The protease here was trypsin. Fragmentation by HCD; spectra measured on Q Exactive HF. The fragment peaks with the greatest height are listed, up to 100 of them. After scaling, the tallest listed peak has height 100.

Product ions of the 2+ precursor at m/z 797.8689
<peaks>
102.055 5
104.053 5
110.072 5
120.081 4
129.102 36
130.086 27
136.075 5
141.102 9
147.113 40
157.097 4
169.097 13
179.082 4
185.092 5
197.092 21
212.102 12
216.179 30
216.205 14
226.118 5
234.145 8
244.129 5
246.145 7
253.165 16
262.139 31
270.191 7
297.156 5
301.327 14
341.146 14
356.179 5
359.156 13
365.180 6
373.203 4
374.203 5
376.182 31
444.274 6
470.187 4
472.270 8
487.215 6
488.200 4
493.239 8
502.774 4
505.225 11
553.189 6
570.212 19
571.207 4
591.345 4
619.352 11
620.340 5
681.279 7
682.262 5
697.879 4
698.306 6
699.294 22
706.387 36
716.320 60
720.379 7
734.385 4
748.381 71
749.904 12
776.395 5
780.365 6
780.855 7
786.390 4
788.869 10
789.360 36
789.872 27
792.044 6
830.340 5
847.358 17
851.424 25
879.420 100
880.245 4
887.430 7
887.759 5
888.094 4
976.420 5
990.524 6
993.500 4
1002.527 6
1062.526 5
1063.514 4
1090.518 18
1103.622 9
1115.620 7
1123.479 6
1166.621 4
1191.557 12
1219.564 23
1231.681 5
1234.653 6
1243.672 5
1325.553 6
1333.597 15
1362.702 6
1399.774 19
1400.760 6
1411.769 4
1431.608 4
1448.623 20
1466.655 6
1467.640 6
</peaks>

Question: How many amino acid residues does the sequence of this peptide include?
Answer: 13 residues.

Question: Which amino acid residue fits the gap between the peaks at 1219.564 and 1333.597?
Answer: The step is 114.033; asparagine (N) has residue mass 114.043 and matches it.

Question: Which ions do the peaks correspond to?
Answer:
m/z 147.113: y(1)
m/z 262.139: y(2)
m/z 376.182: y(3)
m/z 505.225: y(4)
m/z 716.320: y(6)
m/z 847.358: y(7)
m/z 1123.479: y(9)
m/z 1325.553: y(11)
m/z 270.191: b(2)
m/z 373.203: b(3)
m/z 472.270: b(4)
m/z 748.381: b(6)
m/z 879.420: b(7)
m/z 1090.518: b(9)
m/z 1219.564: b(10)
m/z 1333.597: b(11)
m/z 1448.623: b(12)
m/z 129.102: y(1)-H2O
m/z 130.086: y(1)-NH3
m/z 244.129: y(2)-H2O
m/z 359.156: y(3)-NH3
m/z 487.215: y(4)-H2O
m/z 488.200: y(4)-NH3
m/z 698.306: y(6)-H2O
m/z 699.294: y(6)-NH3
m/z 830.340: y(7)-NH3
m/z 253.165: b(2)-NH3
m/z 356.179: b(3)-NH3
m/z 1431.608: b(12)-NH3
m/z 444.274: a(4)
m/z 851.424: a(7)
m/z 1062.526: a(9)
m/z 1191.557: a(10)
m/z 788.869: precursor-H2O 2+
m/z 789.360: precursor-NH3 2+
m/z 212.102: internal-PN
m/z 341.146: internal-PNE
m/z 570.212: internal-PNEND
m/z 102.055: immonium E
m/z 104.053: immonium M
m/z 120.081: immonium F

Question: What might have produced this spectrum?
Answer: LRCVFEMPNENDK
Conf.: 99%

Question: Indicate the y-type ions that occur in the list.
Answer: y1, y2, y3, y4, y6, y7, y9 and y11.

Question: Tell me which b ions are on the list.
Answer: b2, b3, b4, b6, b7, b9, b10, b11 and b12.

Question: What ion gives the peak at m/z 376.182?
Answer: The peak at m/z 376.182 comes from y(3), that is, the last 3 residues (NDK), charge 1+.

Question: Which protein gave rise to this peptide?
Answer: Vesicle-associated membrane protein-associated protein A (Vapa, Q9WV55), residues 126 to 138.